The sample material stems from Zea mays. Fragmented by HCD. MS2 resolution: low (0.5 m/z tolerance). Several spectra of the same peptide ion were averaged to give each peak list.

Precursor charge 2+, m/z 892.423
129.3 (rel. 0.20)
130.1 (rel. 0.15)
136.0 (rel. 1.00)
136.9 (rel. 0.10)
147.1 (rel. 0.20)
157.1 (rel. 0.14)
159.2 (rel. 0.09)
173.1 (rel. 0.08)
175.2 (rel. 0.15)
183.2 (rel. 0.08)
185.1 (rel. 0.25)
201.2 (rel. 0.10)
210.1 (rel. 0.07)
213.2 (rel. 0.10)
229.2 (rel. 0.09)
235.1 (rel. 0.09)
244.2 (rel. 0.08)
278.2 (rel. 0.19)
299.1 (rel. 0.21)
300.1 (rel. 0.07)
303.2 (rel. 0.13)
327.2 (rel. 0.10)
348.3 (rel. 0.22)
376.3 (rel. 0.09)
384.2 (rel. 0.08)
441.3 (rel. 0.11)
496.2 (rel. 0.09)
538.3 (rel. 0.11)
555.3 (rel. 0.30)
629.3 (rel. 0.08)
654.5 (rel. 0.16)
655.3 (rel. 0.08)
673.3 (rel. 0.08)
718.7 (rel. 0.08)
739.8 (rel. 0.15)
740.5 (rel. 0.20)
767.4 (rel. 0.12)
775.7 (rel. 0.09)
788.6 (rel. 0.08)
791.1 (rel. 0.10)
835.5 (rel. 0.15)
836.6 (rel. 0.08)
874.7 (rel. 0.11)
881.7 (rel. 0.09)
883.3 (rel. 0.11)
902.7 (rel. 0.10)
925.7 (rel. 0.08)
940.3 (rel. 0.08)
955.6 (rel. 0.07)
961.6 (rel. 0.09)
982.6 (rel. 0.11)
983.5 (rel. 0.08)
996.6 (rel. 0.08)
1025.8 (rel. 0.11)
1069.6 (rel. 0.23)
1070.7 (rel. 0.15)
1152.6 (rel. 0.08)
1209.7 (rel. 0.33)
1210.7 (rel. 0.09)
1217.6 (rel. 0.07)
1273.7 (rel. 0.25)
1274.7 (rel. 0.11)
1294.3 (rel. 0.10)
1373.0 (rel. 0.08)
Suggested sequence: LAYYGM[Oxidation]STNLVNYMK
ID confidence: 99%
Modified residues: oxidation on M6 | Backbone bonds with an ion: 11 of 14 | Residues whose order the peaks leave open: L1-A2, G5-M6, T8-N9
Interpreted peaks:
129.3 (rel. 0.20) = ?
130.1 (rel. 0.15) = ?
136.0 (rel. 1.00) = immonium Y
136.9 (rel. 0.10) = ?
147.1 (rel. 0.20) = y1
157.1 (rel. 0.14) = a2
159.2 (rel. 0.09) = ?
173.1 (rel. 0.08) = ?
175.2 (rel. 0.15) = ?
183.2 (rel. 0.08) = ?
185.1 (rel. 0.25) = b2
201.2 (rel. 0.10) = ?
210.1 (rel. 0.07) = ?
213.2 (rel. 0.10) = ?
229.2 (rel. 0.09) = ?
235.1 (rel. 0.09) = ?
244.2 (rel. 0.08) = ?
278.2 (rel. 0.19) = y2
299.1 (rel. 0.21) = ?
300.1 (rel. 0.07) = ?
303.2 (rel. 0.13) = ?
327.2 (rel. 0.10) = ?
348.3 (rel. 0.22) = b3
376.3 (rel. 0.09) = ?
384.2 (rel. 0.08) = ?
441.3 (rel. 0.11) = y3
496.2 (rel. 0.09) = ?
538.3 (rel. 0.11) = y4-NH3
555.3 (rel. 0.30) = y4
629.3 (rel. 0.08) = ?
654.5 (rel. 0.16) = y5
655.3 (rel. 0.08) = y5 M+1
673.3 (rel. 0.08) = ?
718.7 (rel. 0.08) = ?
739.8 (rel. 0.15) = ?
740.5 (rel. 0.20) = ?
767.4 (rel. 0.12) = y6
775.7 (rel. 0.09) = ?
788.6 (rel. 0.08) = ?
791.1 (rel. 0.10) = ?
835.5 (rel. 0.15) = ?
836.6 (rel. 0.08) = ?
874.7 (rel. 0.11) = ?
881.7 (rel. 0.09) = ?
883.3 (rel. 0.11) = precursor-H2O^2+
902.7 (rel. 0.10) = ?
925.7 (rel. 0.08) = ?
940.3 (rel. 0.08) = ?
955.6 (rel. 0.07) = ?
961.6 (rel. 0.09) = ?
982.6 (rel. 0.11) = y8
983.5 (rel. 0.08) = y8 M+1
996.6 (rel. 0.08) = ?
1025.8 (rel. 0.11) = ?
1069.6 (rel. 0.23) = y9
1070.7 (rel. 0.15) = y9 M+1
1152.6 (rel. 0.08) = ?
1209.7 (rel. 0.33) = ?
1210.7 (rel. 0.09) = ?
1217.6 (rel. 0.07) = ?
1273.7 (rel. 0.25) = y11
1274.7 (rel. 0.11) = y11 M+1
1294.3 (rel. 0.10) = ?
1373.0 (rel. 0.08) = ?